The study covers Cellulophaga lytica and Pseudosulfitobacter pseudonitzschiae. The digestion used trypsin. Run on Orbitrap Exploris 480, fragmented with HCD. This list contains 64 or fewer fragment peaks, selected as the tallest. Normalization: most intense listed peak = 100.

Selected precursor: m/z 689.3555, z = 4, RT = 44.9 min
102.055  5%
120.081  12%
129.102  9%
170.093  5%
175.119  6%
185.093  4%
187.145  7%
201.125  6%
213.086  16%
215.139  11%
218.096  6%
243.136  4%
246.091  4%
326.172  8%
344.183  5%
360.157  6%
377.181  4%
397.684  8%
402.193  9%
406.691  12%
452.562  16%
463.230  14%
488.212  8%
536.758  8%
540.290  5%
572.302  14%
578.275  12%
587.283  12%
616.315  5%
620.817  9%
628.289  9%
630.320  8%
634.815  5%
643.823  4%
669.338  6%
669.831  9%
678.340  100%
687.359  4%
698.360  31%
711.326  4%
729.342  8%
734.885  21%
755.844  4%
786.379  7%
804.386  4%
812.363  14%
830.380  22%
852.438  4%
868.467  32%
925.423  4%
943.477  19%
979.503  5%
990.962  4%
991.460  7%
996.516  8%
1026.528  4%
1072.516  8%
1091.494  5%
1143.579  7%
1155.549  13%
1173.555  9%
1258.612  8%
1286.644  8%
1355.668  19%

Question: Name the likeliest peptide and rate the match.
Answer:
  RMNPETTLETLIPDFQGIGTHLDR [99%]

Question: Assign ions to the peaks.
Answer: 175.119 y1, 540.290 y4, 698.360 y6, 868.467 y8, 996.516 y9, 1143.579 y10, 572.302 y10²⁺, 1258.612 y11, 1355.668 y12, 678.340 y12²⁺, 452.562 y12³⁺, 734.885 y13²⁺, 402.193 b3, 628.289 b5, 729.342 b6, 830.380 b7, 943.477 b8, 1072.516 b9, 536.758 b9²⁺, 1173.555 b10, 587.283 b10²⁺, 1286.644 b11, 643.823 b11²⁺, 979.503 y9-NH3, 620.817 y11-H2O²⁺, 669.338 y12-H2O²⁺, 669.831 y12-NH3²⁺, 711.326 b6-H2O, 812.363 b7-H2O, 406.691 b7-H2O²⁺, 463.230 b8-H2O²⁺, 1155.549 b10-H2O, 578.275 b10-H2O²⁺, 634.815 b11-H2O²⁺, 185.093 internal PD-CO, 187.145 internal TL-CO, 213.086 internal PD, 215.139 internal TL, 218.096 internal MN-CO, 243.136 internal LE, 246.091 internal MN, 326.172 internal IPD, 344.183 internal TLE, 360.157 internal PDF, 488.212 internal PDFQ, 102.055 imm(E), 120.081 imm(F)

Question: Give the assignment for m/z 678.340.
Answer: Ion: y12²⁺. m/z: 678.340. Corresponds to the last 12 residues (PDFQGIGTHLDR), charge 2+.

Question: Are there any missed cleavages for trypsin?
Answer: Yes: after R1 (1 in all).

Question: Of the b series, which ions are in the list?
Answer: b3, b5, b6, b7, b8, b9, b10 and b11.

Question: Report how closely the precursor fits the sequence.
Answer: The mass error is +4.4 ppm, as the calculated m/z is 689.3524.